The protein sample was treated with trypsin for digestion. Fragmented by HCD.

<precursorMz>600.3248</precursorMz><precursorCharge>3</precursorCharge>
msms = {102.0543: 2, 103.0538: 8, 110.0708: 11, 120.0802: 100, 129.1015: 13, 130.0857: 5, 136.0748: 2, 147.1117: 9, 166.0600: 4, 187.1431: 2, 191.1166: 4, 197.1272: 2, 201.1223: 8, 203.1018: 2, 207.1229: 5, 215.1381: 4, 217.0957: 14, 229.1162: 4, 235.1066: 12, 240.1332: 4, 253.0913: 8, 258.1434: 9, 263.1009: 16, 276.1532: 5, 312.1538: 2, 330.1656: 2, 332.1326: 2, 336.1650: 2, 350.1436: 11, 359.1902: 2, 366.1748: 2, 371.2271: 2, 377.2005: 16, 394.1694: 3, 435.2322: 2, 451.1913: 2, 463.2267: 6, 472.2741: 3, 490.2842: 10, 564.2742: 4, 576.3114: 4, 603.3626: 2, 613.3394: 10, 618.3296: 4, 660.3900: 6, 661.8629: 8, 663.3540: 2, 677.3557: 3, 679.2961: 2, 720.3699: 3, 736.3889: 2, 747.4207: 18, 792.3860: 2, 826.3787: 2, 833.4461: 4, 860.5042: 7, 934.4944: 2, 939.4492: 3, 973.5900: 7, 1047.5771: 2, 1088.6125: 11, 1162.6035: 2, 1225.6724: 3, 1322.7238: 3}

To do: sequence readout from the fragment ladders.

For the precursor at m/z 600.3248 in charge state 3+, the neutral mass is 1797.953 Da.

Stepping through the y ions from the C-terminus, beginning from water plus a proton (19.018):
y1 147.1117: +128.0939 = K
y2 276.1532: +129.0415 = E
y3 377.2005: +101.0473 = T
y4 490.2842: +113.0837 = L/I
y5 603.3626: +113.0784 = L/I
y6 660.3900: +57.0274 = G
y7 747.4207: +87.0307 = S
y8 860.5042: +113.0835 = L/I
y9 973.5900: +113.0858 = L/I
y10 1088.6125: +115.0225 = D
y11 1225.6724: +137.0599 = H
y12 1322.7238: +97.0514 = P
Remaining mass between the last y ion and MH+: 476.24 = a gap that this step does not resolve

Beginning at a proton (1.007), read the b ions from the N-terminus:
b2 263.1009: +262.0936 = a gap (could be D + F, or M + M, in either order)
b? 939.4492: +676.3483 = a gap that this step does not resolve

The complement of y 1322.7238 lies 214.14 from b 263.1009: a gap (could be L/I + T, in either order)

Reading, N- to C-terminus: <gap 262.0936><gap 214.14>PHDLLSGLLTEK (unresolved stretches are given as masses). L = Leu or Ile.

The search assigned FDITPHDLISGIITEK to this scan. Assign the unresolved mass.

262.0936: FD, 262.095 by calculation
214.14: IT, 214.132 by calculation
Its calculated mass is 1797.951 Da, and the precursor gives 1797.953.

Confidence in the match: 0.99
Fragment matches:
- 102.0543: immonium E
- 110.0708: immonium H
- 120.0802: immonium F
- 129.1015: y1-H2O
- 130.0857: y1-NH3
- 147.1117: y1
- 187.1431: internal-IT-CO
- 197.1272: internal-IT-H2O
- 201.1223: internal-IS
- 215.1381: internal-IT
- 229.1162: internal-DI
- 235.1066: a2
- 253.0913: internal-HD
- 258.1434: y2-H2O
- 263.1009: b2
- 276.1532: y2
- 312.1538: internal-DIT-H2O
- 330.1656: internal-DIT
- 336.1650: internal-TPH
- 350.1436: internal-PHD
- 359.1902: y3-H2O
- 366.1748: internal-HDL
- 371.2271: internal-LISG
- 377.2005: y3
- 451.1913: internal-TPHD
- 463.2267: internal-PHDL
- 472.2741: y4-H2O
- 490.2842: y4
- 576.3114: internal-PHDLI
- 603.3626: y5
- 613.3394: y11²⁺
- 660.3900: y6
- 661.8629: y12²⁺
- 747.4207: y7
- 860.5042: y8
- 939.4492: b8
- 973.5900: y9
- 1088.6125: y10
- 1225.6724: y11
- 1322.7238: y12